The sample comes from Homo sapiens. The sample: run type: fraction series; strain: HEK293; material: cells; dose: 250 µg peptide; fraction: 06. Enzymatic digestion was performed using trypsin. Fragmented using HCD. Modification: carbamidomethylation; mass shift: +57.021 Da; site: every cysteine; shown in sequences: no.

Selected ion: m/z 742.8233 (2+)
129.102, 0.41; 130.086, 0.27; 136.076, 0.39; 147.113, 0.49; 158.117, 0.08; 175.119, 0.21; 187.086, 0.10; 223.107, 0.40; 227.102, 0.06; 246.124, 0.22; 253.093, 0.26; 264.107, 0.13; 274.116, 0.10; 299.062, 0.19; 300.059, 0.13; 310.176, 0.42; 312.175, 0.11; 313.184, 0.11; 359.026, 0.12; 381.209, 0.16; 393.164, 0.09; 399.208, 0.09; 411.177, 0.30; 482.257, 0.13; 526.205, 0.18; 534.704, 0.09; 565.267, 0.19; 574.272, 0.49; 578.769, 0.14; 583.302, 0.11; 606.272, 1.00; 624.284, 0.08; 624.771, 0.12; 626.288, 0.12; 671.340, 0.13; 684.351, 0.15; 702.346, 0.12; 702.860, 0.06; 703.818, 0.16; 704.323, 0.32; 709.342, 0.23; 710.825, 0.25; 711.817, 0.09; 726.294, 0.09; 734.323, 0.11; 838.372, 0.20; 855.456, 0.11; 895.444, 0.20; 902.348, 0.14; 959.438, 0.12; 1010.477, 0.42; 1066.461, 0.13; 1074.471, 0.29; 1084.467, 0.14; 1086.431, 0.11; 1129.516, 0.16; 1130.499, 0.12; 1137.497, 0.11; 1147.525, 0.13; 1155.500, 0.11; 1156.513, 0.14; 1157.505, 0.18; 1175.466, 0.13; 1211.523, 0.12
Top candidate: SWHDM[Oxidation]QTTTAYK
Est. probability: 99%
Other possibilities: none
Chemical formula: C64H93N17O22S; Species: Homo sapiens; Observed mass: 1483.632 Da; Stretches of unproven order: S1-W2, M5-Q6
Matched peaks: y10++ = 606.27; y10-CH4SO++ = 574.27; y1+ = 147.11; y2+ = 310.18; y9-CH4SO+ = 1010.48; y1-H2O+ = 129.10; immonium Y = 136.08; b3+ = 411.18; y9+ = 1074.47; y1-NH3+ = 130.09; internal-HD = 253.09; parent-CH4SO++ = 710.83; a2+ = 246.12; y8-CH4SO+ = 895.44; b4+ = 526.21; y3+ = 381.21; y6+ = 684.35; b7+ = 902.35; y10-CH4SO+ = 1147.53; b10+ = 1175.47; y4+ = 482.26; y8+ = 959.44; y10+ = 1211.52; y5+ = 583.30; parent-NH3++ = 734.32; b9-H2O+ = 1086.43; b2+ = 274.12; b3-H2O+ = 393.16